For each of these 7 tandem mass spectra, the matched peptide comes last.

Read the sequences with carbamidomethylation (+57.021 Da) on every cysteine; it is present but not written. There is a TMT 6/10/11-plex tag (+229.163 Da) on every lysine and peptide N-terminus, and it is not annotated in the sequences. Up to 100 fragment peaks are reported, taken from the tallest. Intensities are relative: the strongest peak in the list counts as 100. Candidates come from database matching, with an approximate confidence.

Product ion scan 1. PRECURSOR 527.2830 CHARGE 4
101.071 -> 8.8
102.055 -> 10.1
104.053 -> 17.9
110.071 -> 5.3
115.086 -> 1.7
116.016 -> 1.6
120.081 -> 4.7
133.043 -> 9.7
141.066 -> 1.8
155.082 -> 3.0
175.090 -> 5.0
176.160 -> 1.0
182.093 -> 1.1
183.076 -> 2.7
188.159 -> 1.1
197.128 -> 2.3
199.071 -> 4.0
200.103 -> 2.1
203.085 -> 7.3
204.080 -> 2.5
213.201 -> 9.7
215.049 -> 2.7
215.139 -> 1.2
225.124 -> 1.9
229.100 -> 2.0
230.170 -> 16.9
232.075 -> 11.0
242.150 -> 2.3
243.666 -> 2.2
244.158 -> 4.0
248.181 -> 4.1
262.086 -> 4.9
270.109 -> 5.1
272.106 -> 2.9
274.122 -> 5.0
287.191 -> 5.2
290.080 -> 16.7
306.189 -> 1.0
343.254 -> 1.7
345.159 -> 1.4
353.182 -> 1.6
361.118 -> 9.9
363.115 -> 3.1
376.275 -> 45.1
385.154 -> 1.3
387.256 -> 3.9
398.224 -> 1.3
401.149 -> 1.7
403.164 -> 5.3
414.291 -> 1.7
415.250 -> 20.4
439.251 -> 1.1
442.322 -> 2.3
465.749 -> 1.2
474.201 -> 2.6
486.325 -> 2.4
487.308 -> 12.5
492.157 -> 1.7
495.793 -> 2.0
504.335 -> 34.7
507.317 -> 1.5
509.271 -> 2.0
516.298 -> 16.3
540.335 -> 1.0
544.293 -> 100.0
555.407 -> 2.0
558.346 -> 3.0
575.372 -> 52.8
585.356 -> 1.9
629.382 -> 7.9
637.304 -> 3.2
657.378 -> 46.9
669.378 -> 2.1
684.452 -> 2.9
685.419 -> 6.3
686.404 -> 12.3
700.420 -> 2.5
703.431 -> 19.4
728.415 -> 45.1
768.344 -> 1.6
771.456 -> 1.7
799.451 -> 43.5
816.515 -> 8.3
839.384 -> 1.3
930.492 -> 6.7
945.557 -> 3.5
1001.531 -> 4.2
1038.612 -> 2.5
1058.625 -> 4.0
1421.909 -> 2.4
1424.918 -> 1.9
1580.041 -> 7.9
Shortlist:
* GQELAAMACELQAQK (0.99)
Calculated monoisotopic mass: 2105.1015 Da
Source protein: Periplakin (PPL, O60437)
Residues: 652-666
Ion assignments:
b3 544.293
y3 575.372
b4 657.378
y1 376.275
b5 728.415
b6 799.451
y2 504.335
b2 415.250
y4 703.431
immonium M 104.053
tag ion 230.170
internal CE 290.080
a3 516.298
y2-NH3 487.308
y4-NH3 686.404
internal AC 232.075
immonium E 102.055
internal ACE 361.118
immonium C(cam) 133.043
immonium Q 101.071
y5 816.515
a4 629.382
internal AM 203.085
b7 930.492
y4-H2O 685.419
internal CEL 403.164
b1 287.191
internal AM-CO 175.090
internal AAM 274.122
internal CE-CO 262.086
b8 1001.531
y2-NH3²⁺ 244.158
a2 387.256
y6 945.557
internal MAC 363.115
y3-NH3 558.346
internal ACEL 474.201
a5 700.420
internal AC-CO 204.080
y2-H2O 486.325
internal LQ 242.150
internal QA 200.103
internal MACE 492.157
a6 771.456
internal AAMA 345.159
internal CEL-H2O 385.154
b2-NH3 398.224

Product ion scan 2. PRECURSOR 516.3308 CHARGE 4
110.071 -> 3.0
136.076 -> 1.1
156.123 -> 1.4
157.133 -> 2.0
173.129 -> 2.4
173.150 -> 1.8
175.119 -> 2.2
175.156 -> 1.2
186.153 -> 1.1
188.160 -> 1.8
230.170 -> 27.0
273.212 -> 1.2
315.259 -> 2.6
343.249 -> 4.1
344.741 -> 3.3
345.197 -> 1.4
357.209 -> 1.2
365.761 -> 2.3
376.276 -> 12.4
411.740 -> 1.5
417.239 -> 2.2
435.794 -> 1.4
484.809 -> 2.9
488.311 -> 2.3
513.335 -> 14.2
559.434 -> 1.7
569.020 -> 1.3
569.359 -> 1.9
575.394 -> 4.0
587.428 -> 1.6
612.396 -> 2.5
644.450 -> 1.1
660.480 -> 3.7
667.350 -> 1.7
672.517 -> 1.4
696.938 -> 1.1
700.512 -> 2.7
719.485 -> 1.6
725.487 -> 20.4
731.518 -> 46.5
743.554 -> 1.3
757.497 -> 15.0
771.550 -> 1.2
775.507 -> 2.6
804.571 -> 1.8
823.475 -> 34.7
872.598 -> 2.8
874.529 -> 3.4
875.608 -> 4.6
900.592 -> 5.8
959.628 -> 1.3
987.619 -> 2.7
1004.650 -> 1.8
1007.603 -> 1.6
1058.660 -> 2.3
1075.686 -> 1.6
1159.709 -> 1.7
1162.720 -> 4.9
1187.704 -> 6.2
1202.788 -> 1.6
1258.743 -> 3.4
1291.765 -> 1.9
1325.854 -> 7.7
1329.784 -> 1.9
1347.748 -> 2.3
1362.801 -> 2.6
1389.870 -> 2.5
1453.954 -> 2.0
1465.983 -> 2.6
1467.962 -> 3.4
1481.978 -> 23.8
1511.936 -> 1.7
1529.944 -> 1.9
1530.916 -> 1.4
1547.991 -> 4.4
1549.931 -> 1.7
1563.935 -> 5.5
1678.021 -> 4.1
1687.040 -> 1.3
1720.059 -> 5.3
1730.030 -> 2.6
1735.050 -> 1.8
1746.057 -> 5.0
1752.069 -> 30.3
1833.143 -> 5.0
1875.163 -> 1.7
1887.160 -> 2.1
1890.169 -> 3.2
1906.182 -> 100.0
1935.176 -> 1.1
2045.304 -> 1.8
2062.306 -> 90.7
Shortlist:
* IKAESAEAAKK (0.90)
Calculated monoisotopic mass: 2061.2969 Da
Source protein: Guanylate-binding protein 2 (GBP2, P32456)
Residues: 492-502
Ion assignments:
parent 2062.306
tag ion 230.170
y1 376.276
b7 1187.704
b4 900.592
y10 1720.059
y7 1162.720
y4 875.608
b8 1258.743
a4 872.598
b2 700.512
b5 987.619
y9 1362.801
a1 315.259
b6 1058.660
b9 1329.784
y8 1291.765
y3 804.571
y5 1004.650
a7 1159.709
y6 1075.686
a2 672.517
a3 743.554
a5 959.628
b10 1687.040
b3 771.550

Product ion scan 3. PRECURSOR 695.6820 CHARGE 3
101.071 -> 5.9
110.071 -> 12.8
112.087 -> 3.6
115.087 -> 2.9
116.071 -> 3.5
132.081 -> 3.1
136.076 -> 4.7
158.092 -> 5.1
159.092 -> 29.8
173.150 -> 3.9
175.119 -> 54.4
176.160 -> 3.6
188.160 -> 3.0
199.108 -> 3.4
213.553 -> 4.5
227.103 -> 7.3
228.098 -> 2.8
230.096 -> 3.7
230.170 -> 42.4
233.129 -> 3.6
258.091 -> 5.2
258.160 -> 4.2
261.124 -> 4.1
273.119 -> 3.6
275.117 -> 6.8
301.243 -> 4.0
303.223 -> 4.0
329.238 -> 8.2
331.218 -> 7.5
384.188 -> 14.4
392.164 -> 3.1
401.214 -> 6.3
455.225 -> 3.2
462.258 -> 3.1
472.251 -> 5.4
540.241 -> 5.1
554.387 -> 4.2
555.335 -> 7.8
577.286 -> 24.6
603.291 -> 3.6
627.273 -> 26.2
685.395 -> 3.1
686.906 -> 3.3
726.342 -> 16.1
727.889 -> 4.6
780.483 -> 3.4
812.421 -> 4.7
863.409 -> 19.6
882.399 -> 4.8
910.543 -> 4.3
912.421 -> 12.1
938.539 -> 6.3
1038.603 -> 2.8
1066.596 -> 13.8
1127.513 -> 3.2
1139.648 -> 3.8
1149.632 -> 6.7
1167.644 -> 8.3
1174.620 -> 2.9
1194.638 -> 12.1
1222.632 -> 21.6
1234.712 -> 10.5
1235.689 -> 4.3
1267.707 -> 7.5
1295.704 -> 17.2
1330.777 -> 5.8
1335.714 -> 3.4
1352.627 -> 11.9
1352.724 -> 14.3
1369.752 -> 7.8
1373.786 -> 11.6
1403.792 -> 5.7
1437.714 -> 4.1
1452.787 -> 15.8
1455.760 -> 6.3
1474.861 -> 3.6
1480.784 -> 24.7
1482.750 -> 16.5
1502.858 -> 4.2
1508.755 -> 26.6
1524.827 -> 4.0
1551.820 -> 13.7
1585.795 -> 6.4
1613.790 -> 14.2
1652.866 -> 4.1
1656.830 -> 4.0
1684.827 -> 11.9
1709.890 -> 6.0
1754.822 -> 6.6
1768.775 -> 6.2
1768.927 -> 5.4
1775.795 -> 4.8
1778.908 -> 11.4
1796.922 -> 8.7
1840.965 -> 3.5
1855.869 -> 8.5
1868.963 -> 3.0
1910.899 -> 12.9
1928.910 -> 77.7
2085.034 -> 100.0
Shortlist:
* TMDAGCKPYMAPER (0.99)
Calculated monoisotopic mass: 2084.0259 Da
Source protein: Dual specificity mitogen-activated protein kinase kinase 3 (MAP2K3, P46734)
Residues: 222-235
Ion assignments:
parent 2085.034
y1 175.119
tag ion 230.170
y11 1508.755
b3 577.286
b7 1222.632
y7 863.409
b9 1482.750
y3-NH3 384.188
b10 1613.790
a7 1194.638
b11 1684.827
b1 331.218
y13 1754.822
a10 1585.795
y3 401.214
y4 472.251
y1-NH3 158.092
immonium Y 136.076
y10 1437.714
a1 303.223
a11 1656.830
y5 603.291
immonium R-NH3 112.087
y4-NH3 455.225
internal PYM 392.164
b2 462.258

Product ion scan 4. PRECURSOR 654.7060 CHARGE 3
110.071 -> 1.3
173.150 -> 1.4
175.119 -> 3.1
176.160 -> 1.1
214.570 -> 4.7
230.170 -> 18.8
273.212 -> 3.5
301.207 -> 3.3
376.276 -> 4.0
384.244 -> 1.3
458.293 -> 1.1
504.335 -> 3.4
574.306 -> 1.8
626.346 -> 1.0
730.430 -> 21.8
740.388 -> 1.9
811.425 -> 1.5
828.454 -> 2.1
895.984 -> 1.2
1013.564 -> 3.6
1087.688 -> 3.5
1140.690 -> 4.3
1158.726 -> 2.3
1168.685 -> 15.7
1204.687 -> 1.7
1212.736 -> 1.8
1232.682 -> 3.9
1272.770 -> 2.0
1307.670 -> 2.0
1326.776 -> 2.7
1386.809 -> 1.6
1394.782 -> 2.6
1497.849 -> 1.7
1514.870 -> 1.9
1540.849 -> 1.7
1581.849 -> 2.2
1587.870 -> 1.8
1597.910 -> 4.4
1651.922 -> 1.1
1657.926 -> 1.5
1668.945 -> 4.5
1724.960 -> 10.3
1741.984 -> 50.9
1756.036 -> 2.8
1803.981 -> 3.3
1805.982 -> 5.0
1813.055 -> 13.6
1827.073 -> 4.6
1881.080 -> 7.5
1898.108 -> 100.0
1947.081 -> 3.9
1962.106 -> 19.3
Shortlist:
* AM(ox)QNNAKPEQK (0.90)
Calculated monoisotopic mass: 1961.0973 Da
Source protein: Proteasomal ubiquitin receptor ADRM1 (ADRM1, Q16186)
Residues: 380-390
Ion assignments:
y4 730.430
parent 1962.106
tag ion 230.170
b7-CH4SO 1168.685
y10-CH4SO 1597.910
y1 376.276
b7 1232.682
y5 1087.688
a1 273.212
y2 504.335
b1 301.207
b9-CH4SO 1394.782
y6 1158.726
y7 1272.770
y9 1514.870
b5-CH4SO 740.388
a7 1204.687
y9-NH3 1497.849
y8 1386.809
b6-CH4SO 811.425
b2-CH4SO 384.244
b4-CH4SO 626.346

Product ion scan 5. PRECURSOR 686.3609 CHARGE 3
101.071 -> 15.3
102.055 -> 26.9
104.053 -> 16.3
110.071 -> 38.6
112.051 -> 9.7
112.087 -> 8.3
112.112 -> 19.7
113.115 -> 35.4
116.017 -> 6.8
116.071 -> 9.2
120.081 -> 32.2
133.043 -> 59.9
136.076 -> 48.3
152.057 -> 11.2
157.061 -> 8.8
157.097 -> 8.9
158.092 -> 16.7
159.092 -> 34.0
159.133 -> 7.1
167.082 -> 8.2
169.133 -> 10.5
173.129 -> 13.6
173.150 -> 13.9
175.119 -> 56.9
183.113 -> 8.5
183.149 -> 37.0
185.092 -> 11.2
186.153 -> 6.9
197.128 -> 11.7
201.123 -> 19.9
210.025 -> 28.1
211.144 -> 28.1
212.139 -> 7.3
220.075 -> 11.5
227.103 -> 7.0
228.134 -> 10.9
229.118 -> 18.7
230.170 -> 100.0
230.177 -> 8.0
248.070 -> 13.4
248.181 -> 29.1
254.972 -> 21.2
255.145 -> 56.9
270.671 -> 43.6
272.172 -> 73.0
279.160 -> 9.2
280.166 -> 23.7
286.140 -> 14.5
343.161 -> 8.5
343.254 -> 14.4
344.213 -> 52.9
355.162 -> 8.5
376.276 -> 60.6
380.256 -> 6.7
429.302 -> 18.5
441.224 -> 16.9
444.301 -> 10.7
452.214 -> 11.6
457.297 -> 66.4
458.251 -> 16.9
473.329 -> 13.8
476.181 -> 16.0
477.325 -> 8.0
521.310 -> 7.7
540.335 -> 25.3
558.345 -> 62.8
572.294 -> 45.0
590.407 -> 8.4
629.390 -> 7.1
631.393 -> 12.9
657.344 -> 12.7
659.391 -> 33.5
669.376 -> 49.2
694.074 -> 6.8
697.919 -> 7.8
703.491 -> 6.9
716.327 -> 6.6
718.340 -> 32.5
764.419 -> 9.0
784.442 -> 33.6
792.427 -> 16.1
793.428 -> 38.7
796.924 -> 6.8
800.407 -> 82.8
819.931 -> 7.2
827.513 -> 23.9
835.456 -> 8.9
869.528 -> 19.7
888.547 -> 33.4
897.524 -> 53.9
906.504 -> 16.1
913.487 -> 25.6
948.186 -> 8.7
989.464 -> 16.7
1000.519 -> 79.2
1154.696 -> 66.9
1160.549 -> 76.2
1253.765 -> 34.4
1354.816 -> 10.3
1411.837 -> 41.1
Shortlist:
* NITEPLCSLDINWPR (0.99)
Calculated monoisotopic mass: 2056.0615 Da
Source protein: Lethal(2) giant larvae protein homolog 1 (LLGL1, Q15334)
Residues: 941-955
Ion assignments:
tag ion 230.170
y6 800.407
y8 1000.519
y9 1160.549
y2 272.172
b2 457.297
b3 558.345
immonium C(cam) 133.043
y2-NH3 255.145
y1 175.119
b6 897.524
b1 344.213
b4-H2O 669.376
y4 572.294
immonium W 159.092
b5 784.442
immonium E 102.055
y7 913.487
b3-H2O 540.335
a6 869.528
a2 429.302
y3-NH3 441.224
y3 458.251
y1-NH3 158.092
internal CSLD 476.181
internal DIN 343.161
immonium R-NH3 112.087

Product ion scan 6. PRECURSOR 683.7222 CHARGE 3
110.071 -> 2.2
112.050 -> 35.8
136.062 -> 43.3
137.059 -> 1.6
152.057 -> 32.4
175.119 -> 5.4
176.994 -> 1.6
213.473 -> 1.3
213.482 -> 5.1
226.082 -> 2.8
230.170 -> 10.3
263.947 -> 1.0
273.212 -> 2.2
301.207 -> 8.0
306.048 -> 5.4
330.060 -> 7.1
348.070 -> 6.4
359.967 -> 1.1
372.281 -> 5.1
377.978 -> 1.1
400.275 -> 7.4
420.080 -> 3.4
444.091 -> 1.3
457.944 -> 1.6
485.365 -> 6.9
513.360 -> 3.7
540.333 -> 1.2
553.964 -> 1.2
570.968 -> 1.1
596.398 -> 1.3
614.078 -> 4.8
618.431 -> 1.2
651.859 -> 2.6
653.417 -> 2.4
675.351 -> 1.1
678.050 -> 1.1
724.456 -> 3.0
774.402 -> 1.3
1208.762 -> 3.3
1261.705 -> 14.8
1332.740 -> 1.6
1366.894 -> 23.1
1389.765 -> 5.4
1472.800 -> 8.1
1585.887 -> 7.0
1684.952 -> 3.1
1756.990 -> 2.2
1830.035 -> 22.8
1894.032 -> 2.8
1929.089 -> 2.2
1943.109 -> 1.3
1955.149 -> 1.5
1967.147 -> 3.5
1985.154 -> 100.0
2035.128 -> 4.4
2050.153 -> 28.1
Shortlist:
* AVIM(ox)GAPGSGKGTVSSR (0.90)
Calculated monoisotopic mass: 2048.1454 Da
Source protein: GTP:AMP phosphotransferase AK3, mitochondrial (AK3, Q9UIJ7)
Residues: 10-26
Ion assignments:
y11 1261.705
tag ion 230.170
y14-CH4SO 1472.800
b1 301.207
b2 400.275
y15-CH4SO 1585.887
a3 485.365
y1 175.119
y13 1389.765
a2 372.281
b3 513.360
y16-CH4SO 1684.952
b6-CH4SO 724.456
b5-CH4SO 653.417
a1 273.212
y12 1332.740
b4-CH4SO 596.398
parent-NH3³⁺ 678.050

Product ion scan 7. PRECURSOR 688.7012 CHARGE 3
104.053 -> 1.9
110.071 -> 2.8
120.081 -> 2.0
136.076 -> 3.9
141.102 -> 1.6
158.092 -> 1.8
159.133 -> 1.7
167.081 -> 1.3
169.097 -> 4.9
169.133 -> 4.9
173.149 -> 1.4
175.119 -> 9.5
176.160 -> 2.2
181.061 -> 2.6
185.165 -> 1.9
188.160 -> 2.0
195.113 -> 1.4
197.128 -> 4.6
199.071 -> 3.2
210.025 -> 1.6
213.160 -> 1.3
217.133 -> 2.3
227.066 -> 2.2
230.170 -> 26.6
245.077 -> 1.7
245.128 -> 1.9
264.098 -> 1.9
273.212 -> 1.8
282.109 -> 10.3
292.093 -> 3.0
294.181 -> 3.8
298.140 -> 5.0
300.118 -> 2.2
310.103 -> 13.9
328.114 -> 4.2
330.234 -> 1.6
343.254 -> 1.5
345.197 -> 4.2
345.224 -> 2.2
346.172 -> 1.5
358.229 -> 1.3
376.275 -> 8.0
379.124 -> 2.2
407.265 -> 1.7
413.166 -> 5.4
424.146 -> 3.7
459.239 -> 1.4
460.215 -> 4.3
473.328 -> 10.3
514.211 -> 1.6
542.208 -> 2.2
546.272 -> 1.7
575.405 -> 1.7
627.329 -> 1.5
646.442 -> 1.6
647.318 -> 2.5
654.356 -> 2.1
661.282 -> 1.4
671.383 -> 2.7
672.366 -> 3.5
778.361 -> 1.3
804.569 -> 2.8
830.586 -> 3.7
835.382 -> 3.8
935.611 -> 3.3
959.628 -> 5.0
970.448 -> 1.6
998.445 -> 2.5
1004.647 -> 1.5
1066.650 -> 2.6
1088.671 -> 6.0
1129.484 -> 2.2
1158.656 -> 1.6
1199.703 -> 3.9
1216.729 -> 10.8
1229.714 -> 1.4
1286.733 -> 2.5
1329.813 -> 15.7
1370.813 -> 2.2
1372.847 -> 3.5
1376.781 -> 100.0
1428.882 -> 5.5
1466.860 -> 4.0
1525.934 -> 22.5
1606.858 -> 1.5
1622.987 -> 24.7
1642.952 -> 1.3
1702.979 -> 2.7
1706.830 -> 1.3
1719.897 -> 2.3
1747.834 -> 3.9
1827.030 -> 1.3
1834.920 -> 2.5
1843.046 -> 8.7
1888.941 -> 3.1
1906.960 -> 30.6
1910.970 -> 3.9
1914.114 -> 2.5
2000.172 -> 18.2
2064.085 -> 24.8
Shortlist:
* DNSTMGYMMAKK (0.90)
Calculated monoisotopic mass: 2063.0822 Da
Ion assignments:
tag ion 230.170
parent 2064.085
y1 376.275
b1 345.197
immonium Y 136.076
b6 835.382
y4 935.611
y3 804.569
y5 1066.650
b4 647.318
b7 998.445
y7 1286.733
y11 1719.897
b8 1129.484
immonium M 104.053
b3 546.272
a7 970.448
b2 459.239
y6 1229.714
b5 778.361

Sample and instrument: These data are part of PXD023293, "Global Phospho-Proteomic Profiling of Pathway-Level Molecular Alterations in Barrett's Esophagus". The sample derives from Homo sapiens. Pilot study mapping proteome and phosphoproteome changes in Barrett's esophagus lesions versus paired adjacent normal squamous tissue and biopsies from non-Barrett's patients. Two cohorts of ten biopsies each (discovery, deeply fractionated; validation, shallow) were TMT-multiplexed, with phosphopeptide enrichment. Enzyme: trypsin. Analysis was carried out on Q Exactive HF-X. Peaks come from MaxQuant's processed lists, in which most multiply charged fragments are given as 1+.